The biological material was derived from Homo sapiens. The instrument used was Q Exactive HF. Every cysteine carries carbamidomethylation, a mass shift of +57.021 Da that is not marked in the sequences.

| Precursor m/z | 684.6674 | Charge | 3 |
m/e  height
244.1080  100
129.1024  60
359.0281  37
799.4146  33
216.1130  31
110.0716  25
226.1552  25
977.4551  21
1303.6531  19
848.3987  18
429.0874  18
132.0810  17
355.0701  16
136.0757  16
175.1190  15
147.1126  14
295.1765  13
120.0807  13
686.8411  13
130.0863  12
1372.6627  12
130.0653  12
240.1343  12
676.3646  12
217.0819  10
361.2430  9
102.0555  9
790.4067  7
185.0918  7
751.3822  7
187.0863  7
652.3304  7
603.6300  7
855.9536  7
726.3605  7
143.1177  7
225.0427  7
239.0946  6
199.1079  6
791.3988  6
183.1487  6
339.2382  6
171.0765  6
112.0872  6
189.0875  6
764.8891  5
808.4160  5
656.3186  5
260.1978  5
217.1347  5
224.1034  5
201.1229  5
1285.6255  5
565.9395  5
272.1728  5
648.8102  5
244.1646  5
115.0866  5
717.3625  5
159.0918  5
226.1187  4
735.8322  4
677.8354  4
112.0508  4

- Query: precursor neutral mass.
  Subtract 1.00728 from the m/z and multiply the result by 3: 2050.980 Da.

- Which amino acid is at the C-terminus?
  Lysine (K).

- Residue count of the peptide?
  A total of 17 residues.

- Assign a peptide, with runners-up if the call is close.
  1) GWLPKS(+79.97)PTKGEDWETLK	confident

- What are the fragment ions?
  * 147.1126 = y1
* 260.1978 = y2
* 361.2430 = y3
* 676.3646 = y5
* 791.3988 = y6
* 977.4551 = y8
* 1303.6531 = y11
* 652.3304 = y11 2+
* 735.8322 = y12 2+
* 848.3987 = y14 2+
* 565.9395 = y14 3+
* 603.6300 = y15 3+
* 244.1080 = b2
* 129.1024 = y1-H2O
* 130.0863 = y1-NH3
* 1285.6255 = y11-H2O
* 1372.6627 = y12-H3PO4
* 686.8411 = y12-H3PO4 2+
* 799.4146 = y14-H3PO4 2+
* 855.9536 = y15-H3PO4 2+
* 216.1130 = a2
* 199.1079 = int PT
* 226.1552 = int PK
* 339.2382 = int LPK
* 102.0555 = imm. E
* 159.0918 = imm. W